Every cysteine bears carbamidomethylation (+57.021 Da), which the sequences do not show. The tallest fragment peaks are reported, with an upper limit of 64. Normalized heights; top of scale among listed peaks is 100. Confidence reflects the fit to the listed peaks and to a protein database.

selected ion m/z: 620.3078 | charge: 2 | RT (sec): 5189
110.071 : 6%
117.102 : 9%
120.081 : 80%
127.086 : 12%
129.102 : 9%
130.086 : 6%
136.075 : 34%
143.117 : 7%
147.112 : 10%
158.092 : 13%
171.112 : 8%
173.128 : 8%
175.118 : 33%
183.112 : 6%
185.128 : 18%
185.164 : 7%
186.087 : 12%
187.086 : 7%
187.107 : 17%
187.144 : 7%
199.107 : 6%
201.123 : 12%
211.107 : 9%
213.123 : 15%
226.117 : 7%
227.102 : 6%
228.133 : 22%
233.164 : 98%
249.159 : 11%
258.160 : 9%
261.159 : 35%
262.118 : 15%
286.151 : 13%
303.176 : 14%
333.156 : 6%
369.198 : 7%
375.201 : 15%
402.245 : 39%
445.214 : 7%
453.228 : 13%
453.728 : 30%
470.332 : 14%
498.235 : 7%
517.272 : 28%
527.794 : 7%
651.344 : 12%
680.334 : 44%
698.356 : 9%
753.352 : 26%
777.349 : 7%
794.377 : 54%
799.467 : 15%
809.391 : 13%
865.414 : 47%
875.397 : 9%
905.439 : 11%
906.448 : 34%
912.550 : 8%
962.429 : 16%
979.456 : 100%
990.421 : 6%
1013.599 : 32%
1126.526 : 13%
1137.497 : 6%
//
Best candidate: LFNANYDVQR - almost certain, 99%
Chemical formula: C55H82N16O17 | Error: -2.7 ppm | Matched intensity: 61% | Source protein: LRP chaperone MESD (MESD, Q14696) | Location: 140-149 | Species: Homo sapiens | Observed mass: 1238.601 Da
Labelled peaks: y8 (979.456); a2 (233.164); Imm-F (120.081); y6 (794.377); y7 (865.414); y5 (680.334); y3 (402.245); b2 (261.159); Imm-Y (136.075); y1 (175.118); y4 (517.272); VQ internal (228.133); y8-NH3 (962.429); FN internal (262.118); b3 (375.201); y2 (303.176); y2-NH3 (286.151); y9 (1126.526); y1-NH3 (158.092); NA internal (186.087); y6-NH3 (777.349); FNA internal (333.156)

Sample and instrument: Organism: Homo sapiens. Fragment ions were generated by HCD.